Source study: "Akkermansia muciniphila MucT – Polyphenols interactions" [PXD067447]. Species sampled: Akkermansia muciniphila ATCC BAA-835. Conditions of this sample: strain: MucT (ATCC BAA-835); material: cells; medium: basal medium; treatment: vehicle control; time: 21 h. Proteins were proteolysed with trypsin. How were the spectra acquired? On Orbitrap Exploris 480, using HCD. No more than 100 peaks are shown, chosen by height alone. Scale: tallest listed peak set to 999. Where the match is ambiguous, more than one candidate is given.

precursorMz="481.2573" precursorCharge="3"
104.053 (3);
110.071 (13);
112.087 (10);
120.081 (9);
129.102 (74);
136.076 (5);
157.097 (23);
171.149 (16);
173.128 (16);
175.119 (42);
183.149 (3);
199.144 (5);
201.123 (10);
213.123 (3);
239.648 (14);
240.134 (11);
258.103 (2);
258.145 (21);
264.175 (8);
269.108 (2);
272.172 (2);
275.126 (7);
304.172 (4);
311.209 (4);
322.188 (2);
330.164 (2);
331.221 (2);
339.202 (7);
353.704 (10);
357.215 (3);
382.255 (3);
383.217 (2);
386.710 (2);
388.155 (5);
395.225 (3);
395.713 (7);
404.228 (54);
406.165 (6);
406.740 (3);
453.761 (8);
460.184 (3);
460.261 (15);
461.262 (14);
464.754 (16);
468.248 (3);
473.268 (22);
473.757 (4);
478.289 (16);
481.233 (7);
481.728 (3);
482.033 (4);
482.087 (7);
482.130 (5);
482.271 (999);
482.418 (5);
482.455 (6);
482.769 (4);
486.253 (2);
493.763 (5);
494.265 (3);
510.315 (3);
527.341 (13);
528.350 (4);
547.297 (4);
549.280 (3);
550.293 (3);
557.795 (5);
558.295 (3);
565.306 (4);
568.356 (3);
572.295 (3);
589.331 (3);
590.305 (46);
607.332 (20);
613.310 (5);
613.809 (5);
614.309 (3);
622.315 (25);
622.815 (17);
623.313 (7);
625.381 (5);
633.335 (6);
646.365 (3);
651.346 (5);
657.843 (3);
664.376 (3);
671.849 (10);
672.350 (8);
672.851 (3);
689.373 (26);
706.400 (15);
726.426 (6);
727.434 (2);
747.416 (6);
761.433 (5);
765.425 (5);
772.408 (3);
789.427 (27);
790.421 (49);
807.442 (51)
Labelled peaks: y1 (175.119) | y10²⁺ (622.315) | y10²⁺ isotope (622.815) | a2 (171.149) | y4 (527.341) | y11²⁺ (671.849) | immonium R-NH3 (112.087) | y4²⁺ (264.175) | y11²⁺ isotope (672.350) | y10²⁺ 2nd isotope (623.313) | y10-H2O²⁺ (613.310) | y8²⁺ (493.763) | y10-H2O²⁺ isotope (613.809) | y9²⁺ (557.795) | b2 (199.144) | y9²⁺ isotope (558.295) | y9-NH3²⁺ (549.280) | y11²⁺ 2nd isotope (672.851) | y7²⁺ (406.740) | y10-H2O²⁺ 2nd isotope (614.309) | y4-NH3 (510.315) | y8²⁺ isotope (494.265) | y2 (331.221)
Likeliest peptide: VVEQC[Propionamide]GLDPVRR (prob. 0.90)
Mods: propionamide on C5 | Precursor mass error: -0.5 ppm | Bonds covered: 8 of 11 | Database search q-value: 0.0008 | Protein match: ABC transporter related (Amuc_0003, B2UL61) | Protein positions: 116-127 | Observed mass: 1440.750 Da | Order taken from the database: G6-D8, P9-V10